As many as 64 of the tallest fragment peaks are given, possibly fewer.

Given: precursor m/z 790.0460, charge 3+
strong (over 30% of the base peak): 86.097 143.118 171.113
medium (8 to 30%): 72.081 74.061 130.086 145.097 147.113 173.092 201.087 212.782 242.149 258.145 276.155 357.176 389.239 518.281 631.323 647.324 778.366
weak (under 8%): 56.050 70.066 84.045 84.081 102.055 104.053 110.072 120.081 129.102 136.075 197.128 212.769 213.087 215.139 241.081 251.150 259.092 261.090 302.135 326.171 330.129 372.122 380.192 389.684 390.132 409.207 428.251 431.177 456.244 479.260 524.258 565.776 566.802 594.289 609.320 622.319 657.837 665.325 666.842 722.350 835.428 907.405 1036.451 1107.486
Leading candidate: GLADVEHLPDLTAEEMEEIEK
Confidence: confident
Other candidates: none
Modified residues: none
Elemental formula: C101H162N24O39S
Calculated mass: 2367.1152 Da
Precursor error: +0.4 ppm
Share of listed intensity explained: 91%
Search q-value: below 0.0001
Precursor neutral mass: 2367.116 Da
Annotation: 70.066: P immonium | 72.081: V immonium | 74.061: y1++ | 84.045: E-H2O immonium | 84.081: K-NH3 immonium | 86.097: L/I immonium | 102.055: E immonium | 104.053: M immonium | 110.072: H immonium | 129.102: y1-H2O | 130.086: y1-NH3 | 143.118: a2 | 145.097: internal TA-CO | 147.113: y1 | 171.113: b2 | 173.092: internal TA | 197.128: internal LT-H2O | 201.087: internal AE | 213.087: internal PD | 215.139: internal LT | 241.081: internal EE-H2O | 242.149: b3 | 251.150: internal HL | 258.145: y2-H2O | 259.092: internal EE | 261.090: internal EM | 276.155: y2 | 302.135: internal TAE | 326.171: internal LPD | 330.129: internal AEE | 357.176: b4 | 372.122: internal EEM-H2O | 380.192: internal EHL | 389.239: y3 | 389.684: y6++ | 390.132: internal EEM | 428.251: a5 | 431.177: internal TAEE | 456.244: b5 | 479.260: internal VEHL | 518.281: y4 | 524.258: b10++ | 622.319: b12-H2O++ | 631.323: b12++ | 647.324: y5 | 657.837: b13-H2O++ | 666.842: b13++ | 722.350: b7 | 778.366: y6 | 835.428: b8 | 907.405: y7 | 1036.451: y8 | 1107.486: y9

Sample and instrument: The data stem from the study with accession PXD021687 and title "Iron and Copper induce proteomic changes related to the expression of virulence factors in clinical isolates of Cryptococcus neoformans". The sample was sourced from Cryptococcus neoformans VNI. Experimental condition: strain: clinical isolate 2807 (VNI); material: cytoplasmic protein extract of yeast cells; medium: minimal medium. Enzyme used for proteolysis: trypsin. The peptides were measured on Q Exactive HF.